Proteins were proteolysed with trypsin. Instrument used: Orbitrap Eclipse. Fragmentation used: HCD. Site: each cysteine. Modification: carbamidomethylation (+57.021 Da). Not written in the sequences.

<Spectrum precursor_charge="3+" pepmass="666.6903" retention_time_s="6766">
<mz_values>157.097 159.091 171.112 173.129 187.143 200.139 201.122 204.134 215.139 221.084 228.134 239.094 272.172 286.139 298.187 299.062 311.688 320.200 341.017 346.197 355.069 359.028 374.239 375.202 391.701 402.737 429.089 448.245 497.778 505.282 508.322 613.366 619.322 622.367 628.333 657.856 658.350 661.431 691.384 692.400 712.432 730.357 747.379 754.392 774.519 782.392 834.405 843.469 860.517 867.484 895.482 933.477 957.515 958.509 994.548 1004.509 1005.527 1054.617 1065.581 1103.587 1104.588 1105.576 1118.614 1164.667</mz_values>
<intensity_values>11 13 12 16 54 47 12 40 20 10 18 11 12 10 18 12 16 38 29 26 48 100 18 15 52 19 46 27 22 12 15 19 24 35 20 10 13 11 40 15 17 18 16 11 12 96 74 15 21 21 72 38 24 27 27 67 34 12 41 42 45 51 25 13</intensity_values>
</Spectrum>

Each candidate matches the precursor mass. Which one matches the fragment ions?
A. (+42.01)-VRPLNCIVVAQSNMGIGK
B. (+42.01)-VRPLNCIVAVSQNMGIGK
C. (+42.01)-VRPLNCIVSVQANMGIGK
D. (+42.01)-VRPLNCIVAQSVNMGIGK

B = (+42.01)-VRPLNCIVAVSQNMGIGK. Matched fragment ions of the b and y series: 18 for A, 21 for B, 16 for C and 18 for D.

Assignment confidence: secure
Ions assigned: 204.134 (y2), 374.239 (y4), 505.282 (y5), 619.322 (y6), 747.379 (y7), 834.405 (y8), 933.477 (y9), 1004.509 (y10), 1103.587 (y11), 298.187 (b2), 508.322 (b4), 622.367 (b5), 311.688 (b5^2+), 782.392 (b6), 391.701 (b6^2+), 895.482 (b7), 448.245 (b7^2+), 994.548 (b8), 497.778 (b8^2+), 1065.581 (b9), 1164.667 (b10), 730.357 (y7-NH3), 867.484 (a7), 171.112 (internal-VA)
Probably mixed in: NLFNMVVEIPR (2+, m/z 666.36): 228.134 (b2), 272.172 (y2), 375.202 (b3), 613.366 (y5), 712.432 (y6), 843.469 (y7), 957.515 (y8), 1104.588 (y9)